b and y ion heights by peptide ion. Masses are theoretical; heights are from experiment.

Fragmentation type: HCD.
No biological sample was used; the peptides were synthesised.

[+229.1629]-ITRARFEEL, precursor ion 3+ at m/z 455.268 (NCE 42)
132.102(100.0) y1
261.145(2.6) y2
300.705(38.5) b3++
336.224(12.8) b4++
343.254(92.3) b1
414.274(15.4) b5++
444.302(38.5) b2
487.809(12.8) b6++
511.275(30.8) y8++
552.330(10.3) b7++
671.440(15.4) b4
693.357(5.1) y5
764.394(20.5) y6

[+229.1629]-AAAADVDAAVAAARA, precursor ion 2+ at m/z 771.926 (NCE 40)
246.156(9.0) y2
301.207(71.0) b1
317.193(10.0) y3
350.709(1.0) y8++
372.244(60.0) b2
388.230(13.0) y4
443.282(42.0) b3
459.267(10.0) y5
514.319(26.0) b4
558.336(6.0) y6
629.346(95.0) b5
700.410(100.0) y8
727.402(4.0) b14++
728.414(12.0) b6
815.437(9.0) y9
843.441(52.0) b7
914.505(57.0) y10
985.515(28.0) b9
1029.532(12.0) y11
1084.584(6.0) b10
1100.569(14.0) y12
1155.621(2.0) b11
1171.607(15.0) y13
1226.658(1.0) b12
1242.644(19.0) y14
1297.695(1.0) b13

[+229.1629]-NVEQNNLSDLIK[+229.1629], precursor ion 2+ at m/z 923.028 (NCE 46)
344.213(100.0) b1
376.276(35.0) y1
443.282(32.0) b2
489.360(11.0) y2
572.324(36.0) b3
602.444(11.0) y3
700.383(12.0) b4
804.503(3.0) y5
814.426(9.0) b5
928.469(8.0) b6
1243.612(2.0) b9

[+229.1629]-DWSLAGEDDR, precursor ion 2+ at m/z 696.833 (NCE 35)
175.119(65.0) y1
290.146(100.0) y2
345.197(43.0) b1
405.173(9.0) y3
531.276(9.0) b2
591.237(4.0) y5
618.308(18.0) b3
662.274(5.0) y6
731.393(14.0) b4
775.358(3.0) y7
802.430(10.0) b5
859.451(5.0) b6
862.390(5.0) y8
988.494(3.0) b7
1048.469(13.0) y9
1103.521(13.0) b8
1218.548(6.0) b9

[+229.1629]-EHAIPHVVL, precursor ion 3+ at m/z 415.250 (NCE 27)
132.102(5.0) y1
231.170(16.0) y2
248.639(15.0) b2++
284.158(10.0) b3++
340.700(13.0) b4++
359.213(6.0) b1
389.226(7.0) b5++
457.756(100.0) b6++
467.298(1.0) y4
496.272(12.0) b2
507.290(11.0) b7++
556.824(1.0) b8++
564.350(6.0) y5
567.309(16.0) b3
680.393(44.0) b4

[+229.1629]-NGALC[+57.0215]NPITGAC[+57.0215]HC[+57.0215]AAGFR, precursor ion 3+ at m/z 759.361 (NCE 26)
175.119(18.0) y1
379.209(7.0) y3
409.690(10.0) y7++
450.246(5.0) y4
472.272(13.0) b3
489.705(9.0) y8++
521.283(20.0) y5
525.224(5.0) y9++
553.735(15.0) y10++
585.356(28.0) b4
604.258(28.0) y11++
681.314(16.0) y6
709.327(32.0) y13++
745.386(35.0) b5
766.348(5.0) y14++
798.385(10.0) b13++
818.373(17.0) y7
859.429(100.0) b6
949.437(6.0) b16++
978.403(18.0) y8
1049.440(8.0) y9
1051.482(5.0) b18++
1069.566(12.0) b8
1106.462(40.0) y10
1170.614(7.0) b9
1207.510(77.0) y11
1320.594(5.0) y12
1417.646(7.0) y13

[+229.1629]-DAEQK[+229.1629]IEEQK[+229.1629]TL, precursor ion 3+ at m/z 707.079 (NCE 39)
132.102(2.0) y1
233.150(3.0) y2
345.197(100.0) b1
416.234(29.0) b2
515.800(39.0) b5++
545.277(46.0) b3
572.342(12.0) b6++
590.407(20.0) y3
636.864(21.0) b7++
673.335(24.0) b4
701.385(25.0) b8++
718.466(17.0) y4
723.950(3.0) y8++
765.414(10.0) b9++
787.980(4.0) y9++
847.509(16.0) y5
852.501(6.0) y10++
888.019(7.0) y11++
976.551(17.0) y6
1030.593(6.0) b5
1089.635(9.0) y7
1143.677(3.0) b6
1272.720(3.0) b7
1401.763(3.0) b8

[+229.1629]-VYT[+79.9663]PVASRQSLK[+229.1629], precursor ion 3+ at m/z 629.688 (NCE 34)
329.239(11.0) b1
376.276(9.0) y1
430.779(2.0) y5++
474.295(5.0) y6++
489.360(3.0) y2
492.302(5.0) b2
509.814(10.0) y7++
592.307(2.0) b8++
607.875(100.0) y9++
704.450(4.0) y4
869.437(1.0) b5

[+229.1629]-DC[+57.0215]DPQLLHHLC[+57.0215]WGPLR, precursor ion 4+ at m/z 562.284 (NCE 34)
175.119(6.0) y1
193.132(2.0) y3++
345.197(5.0) b1
385.256(8.0) y3
394.697(1.0) y6++
442.277(18.0) y4
505.228(12.0) b2
519.769(19.0) y8++
542.961(20.0) y13+++
588.298(27.0) y9++
604.800(3.0) b8++
620.255(100.0) b3
628.357(15.0) y5
644.840(13.0) y10++
673.330(4.0) b9++
701.382(22.0) y11++
717.307(4.0) b4
729.872(2.0) b10++
765.412(4.0) y12++
788.387(13.0) y6
809.887(1.0) b11++
813.938(5.0) y13++
845.366(9.0) b5
901.471(10.0) y7
958.450(2.0) b6
1038.530(10.0) y8
1071.534(1.0) b7
1175.589(2.0) y9

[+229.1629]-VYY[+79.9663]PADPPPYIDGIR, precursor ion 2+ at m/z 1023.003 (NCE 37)
175.119(8.0) y1
288.203(1.0) y2
329.239(35.0) b1
345.224(46.0) y3
460.251(3.0) y4
465.756(1.0) y8++
492.302(25.0) b2
573.336(1.0) y5
735.332(20.0) b3
833.452(5.0) y7
903.422(3.0) b5
930.504(4.0) y8
1018.448(34.0) b6
1027.557(100.0) y9
1310.674(1.0) y12

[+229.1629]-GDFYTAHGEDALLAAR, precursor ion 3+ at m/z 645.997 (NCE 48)
175.119(32.0) y1
246.156(5.0) y2
287.192(6.0) b1
317.193(7.0) y3
402.219(100.0) b2
430.277(6.0) y4
539.761(2.0) b8++
543.361(4.0) y5
549.287(55.0) b3
604.283(1.0) b9++
614.398(19.0) y6
661.796(4.0) b10++
712.350(25.0) b4
729.425(4.0) y7
813.398(13.0) b5
858.468(2.0) y8
884.435(7.0) b6
915.489(11.0) y9
1052.548(1.0) y10

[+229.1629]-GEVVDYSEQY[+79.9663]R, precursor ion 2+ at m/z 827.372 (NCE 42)
175.119(54.0) y1
287.192(21.0) b1
416.234(95.0) b2
418.149(10.0) y2
515.303(59.0) b3
546.207(24.0) y3
614.371(31.0) b4
675.250(2.0) y4
729.398(100.0) b5
762.282(10.0) y5
892.461(17.0) b6
925.345(53.0) y6
979.493(12.0) b7
1040.372(10.0) y7
1108.536(8.0) b8
1139.441(6.0) y8
1236.595(2.0) b9
1238.509(3.0) y9
1479.624(6.0) b10

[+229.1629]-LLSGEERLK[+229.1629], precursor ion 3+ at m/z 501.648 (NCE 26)
323.234(13.9) y3++
343.254(2.8) b1
376.276(13.9) y1
387.755(100.0) y4++
456.338(2.8) b2
489.360(11.1) y2
507.793(11.1) b7++
524.303(2.8) y7++
543.370(2.8) b3
564.335(2.8) b8++
580.845(8.3) y8++
600.392(2.8) b4
729.434(50.0) b5
858.477(5.6) b6